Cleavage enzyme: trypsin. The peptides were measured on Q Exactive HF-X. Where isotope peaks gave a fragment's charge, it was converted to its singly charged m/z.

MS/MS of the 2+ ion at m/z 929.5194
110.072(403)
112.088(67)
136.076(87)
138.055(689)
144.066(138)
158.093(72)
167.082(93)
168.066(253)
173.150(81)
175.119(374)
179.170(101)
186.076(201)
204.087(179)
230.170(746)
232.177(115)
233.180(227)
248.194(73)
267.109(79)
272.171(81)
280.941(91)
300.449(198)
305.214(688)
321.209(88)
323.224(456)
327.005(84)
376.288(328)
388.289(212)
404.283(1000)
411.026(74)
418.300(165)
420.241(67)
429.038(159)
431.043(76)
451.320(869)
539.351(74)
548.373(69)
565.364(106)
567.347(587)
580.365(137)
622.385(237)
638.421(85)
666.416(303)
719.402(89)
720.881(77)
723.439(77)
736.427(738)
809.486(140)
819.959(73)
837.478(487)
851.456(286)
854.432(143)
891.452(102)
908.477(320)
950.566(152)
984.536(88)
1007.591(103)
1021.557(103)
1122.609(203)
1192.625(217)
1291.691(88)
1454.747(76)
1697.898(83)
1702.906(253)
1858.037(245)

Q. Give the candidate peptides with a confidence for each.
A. [TMTpro]-VYVGNLGN[Deamidated]NGNK[TMTpro]
Confidence in the match: almost certain, 99%

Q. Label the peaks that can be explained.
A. y1 = 451.320 | y2 = 565.364 | y3 = 622.385 | y4 = 736.427 | y5 = 851.456 | y6 = 908.477 | y7 = 1021.557 | y9 = 1192.625 | y10 = 1291.691 | y11 = 1454.747 | b1 = 404.283 | b2 = 567.347 | b3 = 666.416 | b4 = 723.439 | b5 = 837.478 | b6 = 950.566 | b7 = 1007.591 | b8 = 1122.609 | y4-NH3 = 719.402 | y6-NH3 = 891.452 | a1 = 376.288 | a2 = 539.351 | a3 = 638.421 | a5 = 809.486 | precursor = 1858.037 | immonium Y = 136.076 | tag ion = 305.214

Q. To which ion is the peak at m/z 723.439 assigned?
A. The ion b4 accounts for m/z 723.439: the first 4 residues (VYVG), charge 1+.

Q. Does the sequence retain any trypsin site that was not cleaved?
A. No.